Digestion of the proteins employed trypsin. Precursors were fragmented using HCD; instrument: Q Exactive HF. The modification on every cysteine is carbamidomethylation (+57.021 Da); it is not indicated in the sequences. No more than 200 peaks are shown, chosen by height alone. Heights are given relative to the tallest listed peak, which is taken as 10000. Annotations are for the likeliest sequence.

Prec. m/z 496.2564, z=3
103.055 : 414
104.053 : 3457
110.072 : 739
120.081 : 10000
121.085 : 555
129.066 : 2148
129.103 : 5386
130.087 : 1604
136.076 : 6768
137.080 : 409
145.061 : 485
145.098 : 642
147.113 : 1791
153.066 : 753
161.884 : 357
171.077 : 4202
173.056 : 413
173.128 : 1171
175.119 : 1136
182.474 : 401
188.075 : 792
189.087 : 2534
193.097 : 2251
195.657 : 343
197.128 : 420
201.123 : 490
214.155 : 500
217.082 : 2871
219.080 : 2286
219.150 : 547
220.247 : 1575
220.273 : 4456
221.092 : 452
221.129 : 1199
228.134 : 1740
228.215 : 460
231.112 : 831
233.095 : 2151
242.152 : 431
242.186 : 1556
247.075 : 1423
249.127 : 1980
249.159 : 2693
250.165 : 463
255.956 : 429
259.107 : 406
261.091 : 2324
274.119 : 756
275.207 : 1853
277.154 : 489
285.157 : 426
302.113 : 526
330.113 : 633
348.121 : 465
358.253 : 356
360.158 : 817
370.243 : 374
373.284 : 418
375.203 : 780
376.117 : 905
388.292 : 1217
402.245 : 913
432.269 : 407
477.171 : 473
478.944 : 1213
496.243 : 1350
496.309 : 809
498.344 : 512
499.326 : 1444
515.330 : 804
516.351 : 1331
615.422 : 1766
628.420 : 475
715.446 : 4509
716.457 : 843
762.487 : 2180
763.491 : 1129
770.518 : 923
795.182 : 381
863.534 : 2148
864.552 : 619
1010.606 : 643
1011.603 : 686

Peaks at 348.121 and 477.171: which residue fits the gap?
Peak-to-peak difference 129.050; matches glutamate (E), residue mass 129.043.

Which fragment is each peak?
F immonium = 120.08 | y(1)-H2O = 129.10 | M immonium = 104.05 | b(2) = 217.08 | a(2) = 189.09 | y(6) = 762.49 | y(7) = 863.53 | y(2) = 275.21 | y(1) = 147.11 | y(5) = 615.42 | y(1)-NH3 = 130.09 | y(4)-NH3 = 499.33 | y(4) = 516.35 | y(3) = 388.29 | y(6) isotope = 763.49 | internal DME = 376.12 | internal FVQ = 375.20 | y(8) isotope = 1011.60 | y(8) = 1010.61 | b(3)-H2O = 330.11 | F immonium isotope = 121.09 | y(4)-H2O = 498.34 | b(4) = 477.17 | b(3) = 348.12 | y(4)-NH3^2 = 250.17 | y(7)^2 = 432.27 | internal QLK = 370.24

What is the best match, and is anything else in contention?
TDMEFTFVQLKK - fairly confident, 90%

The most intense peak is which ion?
At m/z 120.081 the ion is F immonium, which denotes the immonium ion of phenylalanine.